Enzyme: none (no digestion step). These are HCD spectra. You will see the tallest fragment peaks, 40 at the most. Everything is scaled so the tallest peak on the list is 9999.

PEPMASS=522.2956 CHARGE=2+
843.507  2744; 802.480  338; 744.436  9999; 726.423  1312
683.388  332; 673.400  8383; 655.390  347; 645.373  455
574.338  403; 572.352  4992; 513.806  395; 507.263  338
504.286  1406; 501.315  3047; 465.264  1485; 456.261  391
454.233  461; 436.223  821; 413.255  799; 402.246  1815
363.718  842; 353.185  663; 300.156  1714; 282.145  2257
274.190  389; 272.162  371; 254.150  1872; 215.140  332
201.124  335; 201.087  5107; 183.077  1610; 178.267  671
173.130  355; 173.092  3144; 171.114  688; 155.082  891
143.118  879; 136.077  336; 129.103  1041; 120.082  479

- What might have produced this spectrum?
  EAVATAVQRV
Confidence: 0.99
Competing matches: none

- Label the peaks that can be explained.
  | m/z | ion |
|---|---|
| 274.19 | y2 +RV |
| 402.25 | y3 +Q |
| 501.32 | y4 +V |
| 572.35 | y5 +A |
| 673.40 | y6 +T |
| 744.44 | y7 +A |
| 843.51 | y8 +V |
| 201.09 | b2 +EA |
| 300.16 | b3 +V |
| 655.39 | y6-H2O |
| 726.42 | y7-H2O |
| 363.72 | y7-H2O++ |
| 413.26 | y8-H2O++ |
| 183.08 | b2-H2O |
| 282.15 | b3-H2O |
| 353.19 | b4-H2O |
| 454.23 | b5-H2O |
| 173.09 | a2 |
| 272.16 | a3 |
| 143.12 | int(AV-CO) |
| 171.11 | int(AV) |

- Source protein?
  Exocyst complex component 3 (EXOC3, O60645), residues 7 to 16.

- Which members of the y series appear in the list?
  y2, y3, y4, y5, y6, y7 and y8.